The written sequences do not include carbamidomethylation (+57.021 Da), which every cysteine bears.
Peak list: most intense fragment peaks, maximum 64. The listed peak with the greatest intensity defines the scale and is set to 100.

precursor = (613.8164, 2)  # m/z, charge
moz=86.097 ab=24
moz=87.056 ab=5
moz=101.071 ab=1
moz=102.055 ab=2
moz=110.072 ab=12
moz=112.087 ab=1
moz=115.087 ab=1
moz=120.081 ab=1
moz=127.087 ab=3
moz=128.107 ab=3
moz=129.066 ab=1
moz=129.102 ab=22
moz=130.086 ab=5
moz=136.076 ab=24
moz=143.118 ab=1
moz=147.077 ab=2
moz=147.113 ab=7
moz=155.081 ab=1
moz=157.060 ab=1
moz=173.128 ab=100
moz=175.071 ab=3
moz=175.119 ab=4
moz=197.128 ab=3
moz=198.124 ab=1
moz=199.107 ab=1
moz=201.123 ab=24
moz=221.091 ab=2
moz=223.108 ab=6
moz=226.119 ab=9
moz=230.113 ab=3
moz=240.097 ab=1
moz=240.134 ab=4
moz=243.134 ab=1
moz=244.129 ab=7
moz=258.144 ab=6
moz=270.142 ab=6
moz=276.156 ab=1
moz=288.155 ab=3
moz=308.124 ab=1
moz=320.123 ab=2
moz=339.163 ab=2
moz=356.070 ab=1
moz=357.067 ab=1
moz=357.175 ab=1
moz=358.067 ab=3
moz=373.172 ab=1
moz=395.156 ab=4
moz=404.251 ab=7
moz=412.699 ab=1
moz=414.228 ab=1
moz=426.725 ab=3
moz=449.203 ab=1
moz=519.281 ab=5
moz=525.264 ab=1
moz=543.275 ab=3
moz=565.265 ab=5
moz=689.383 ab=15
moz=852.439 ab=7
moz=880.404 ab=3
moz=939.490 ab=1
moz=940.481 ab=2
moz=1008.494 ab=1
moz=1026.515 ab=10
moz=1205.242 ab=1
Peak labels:
86.097	imm. L/I
102.055	imm. E
129.102	y1-H2O
130.086	y1-NH3
136.076	imm. Y
147.077	int(SS-CO)
147.113	y1
157.060	int(SS-H2O)
173.128	a2
175.071	int(SS)
201.123	b2
221.091	int(YG)
244.129	int(DK)
258.144	y2-H2O
270.142	b3-H2O
276.156	y2
288.155	b3
308.124	int(SYG)
357.175	b4-H2O
373.172	int(DKE)
395.156	int(SSYG)
404.251	y3
426.725	y7 2+
449.203	int(YGID)
519.281	y4
689.383	y6
852.439	y7
939.490	y8
1008.494	y9-H2O
1026.515	y9
Best hit: SLSSYGIDKEK
Posterior probability: 99%
Modified residues: none
Molecular formula: C53H87N13O20
Monoisotopic mass: 1225.6190 Da
Share of listed intensity explained: 77%
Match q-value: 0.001
Source protein: Ubiquitin D (UBD, O15205)
Neutral mass: 1225.618 Da
Stretches of unproven order: S1-L2, G6-I7

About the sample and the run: Derived from Homo sapiens. Experimental condition: strain: MCF-7; material: nuclear extract; extract: immunoprecipitate. Proteolysis was carried out with trypsin. The mass spectrometer used was Q Exactive, with HCD as the fragmentation method.